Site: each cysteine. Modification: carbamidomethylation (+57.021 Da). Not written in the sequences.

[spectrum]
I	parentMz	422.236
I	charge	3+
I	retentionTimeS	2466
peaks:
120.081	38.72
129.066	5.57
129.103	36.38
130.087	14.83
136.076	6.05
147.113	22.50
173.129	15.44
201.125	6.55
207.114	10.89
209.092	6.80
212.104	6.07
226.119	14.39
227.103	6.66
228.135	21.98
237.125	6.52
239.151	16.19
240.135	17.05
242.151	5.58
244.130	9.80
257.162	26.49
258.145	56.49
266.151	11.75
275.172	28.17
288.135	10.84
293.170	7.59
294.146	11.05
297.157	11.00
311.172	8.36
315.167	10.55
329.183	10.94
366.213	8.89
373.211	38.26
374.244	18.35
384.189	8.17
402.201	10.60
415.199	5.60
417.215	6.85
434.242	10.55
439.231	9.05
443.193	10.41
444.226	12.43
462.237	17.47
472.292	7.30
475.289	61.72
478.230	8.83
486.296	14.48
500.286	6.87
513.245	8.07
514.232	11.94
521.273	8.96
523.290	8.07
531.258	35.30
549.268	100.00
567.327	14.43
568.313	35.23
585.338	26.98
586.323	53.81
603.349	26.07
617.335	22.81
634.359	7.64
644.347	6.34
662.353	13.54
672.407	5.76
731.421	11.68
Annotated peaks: 120.081 is immonium F, 129.103 is y1-18, 130.087 is y1-17, 147.113 is y1, 173.129 is internal TV-28, 201.125 is internal TV, 226.119 is b2-18, 227.103 is b2-17, 228.135 is internal VQ, 242.151 is internal LQ, 244.130 is b2, 257.162 is y2-18, 258.145 is y2-17, 275.172 is y2, 293.170 is y5-18^2, 297.157 is b3-18, 311.172 is internal QTV-18, 315.167 is b3, 329.183 is internal QTV, 374.244 is y3, 384.189 is b4-18, 402.201 is b4, 434.242 is internal KASF, 475.289 is y4, 521.273 is a5, 531.258 is b5-18, 549.268 is b5, 585.338 is y5-18, 586.323 is y5-17, 603.349 is y5, 634.359 is a6, 644.347 is b6-18, 662.353 is b6
Suggested sequence: DKASFLQTVQK (confidence 0.99)
Formula: C56H93N15O18
Backbone bonds with an ion: 9 of 10
Precursor neutral mass: 1263.686 Da

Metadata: The sample was taken from Homo sapiens. Cleavage enzyme: trypsin. Spectra were acquired by HCD fragmentation.